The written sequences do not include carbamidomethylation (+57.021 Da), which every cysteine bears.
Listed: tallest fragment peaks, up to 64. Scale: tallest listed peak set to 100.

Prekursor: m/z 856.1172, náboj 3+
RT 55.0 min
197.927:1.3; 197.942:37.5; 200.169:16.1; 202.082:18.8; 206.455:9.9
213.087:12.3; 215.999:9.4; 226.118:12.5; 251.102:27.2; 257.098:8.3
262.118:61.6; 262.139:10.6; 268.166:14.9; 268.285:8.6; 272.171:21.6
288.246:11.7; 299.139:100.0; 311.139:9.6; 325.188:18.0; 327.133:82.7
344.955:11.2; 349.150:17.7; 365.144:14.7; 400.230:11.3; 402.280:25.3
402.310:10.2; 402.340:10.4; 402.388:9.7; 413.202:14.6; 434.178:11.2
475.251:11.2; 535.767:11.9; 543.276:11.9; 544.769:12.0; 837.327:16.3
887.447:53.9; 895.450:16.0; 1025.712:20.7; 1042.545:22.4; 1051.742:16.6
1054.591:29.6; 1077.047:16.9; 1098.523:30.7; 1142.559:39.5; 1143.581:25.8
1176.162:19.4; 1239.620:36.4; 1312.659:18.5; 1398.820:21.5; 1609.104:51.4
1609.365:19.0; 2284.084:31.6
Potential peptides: {"ATLPQVIKDPTYPPSAPDSINVDK": "60%", "anything else": "40%"}
Precursor neutral mass: 2565.330 Da
Fragment matches:
197.927:1.3 ?; 197.942:37.5 ?; 200.169:16.1 ?; 202.082:18.8 ?; 206.455:9.9 ?
213.087:12.3 ?; 215.999:9.4 ?; 226.118:12.5 ?; 251.102:27.2 ?; 257.098:8.3 ?
262.118:61.6 ?; 262.139:10.6 y2; 268.166:14.9 b3-H2O; 268.285:8.6 ?; 272.171:21.6 ?
288.246:11.7 ?; 299.139:100.0 ?; 311.139:9.6 ?; 325.188:18.0 ?; 327.133:82.7 ?
344.955:11.2 ?; 349.150:17.7 ?; 365.144:14.7 ?; 400.230:11.3 ?; 402.280:25.3 ?
402.310:10.2 ?; 402.340:10.4 ?; 402.388:9.7 ?; 413.202:14.6 ?; 434.178:11.2 ?
475.251:11.2 y4; 535.767:11.9 ?; 543.276:11.9 ?; 544.769:12.0 ?; 837.327:16.3 ?
887.447:53.9 y8; 895.450:16.0 ?; 1025.712:20.7 ?; 1042.545:22.4 ?; 1051.742:16.6 ?
1054.591:29.6 ?; 1077.047:16.9 ?; 1098.523:30.7 ?; 1142.559:39.5 y11; 1143.581:25.8 ?
1176.162:19.4 ?; 1239.620:36.4 y12; 1312.659:18.5 ?; 1398.820:21.5 ?; 1609.104:51.4 ?
1609.365:19.0 ?; 2284.084:31.6 ?

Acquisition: This one is from Schistosoma mansoni. The sample: material: esophageal fragment of adult worm; time: adult, 45 days after mouse infection. The digesting enzyme was trypsin. These spectra were measured on Q Exactive HF.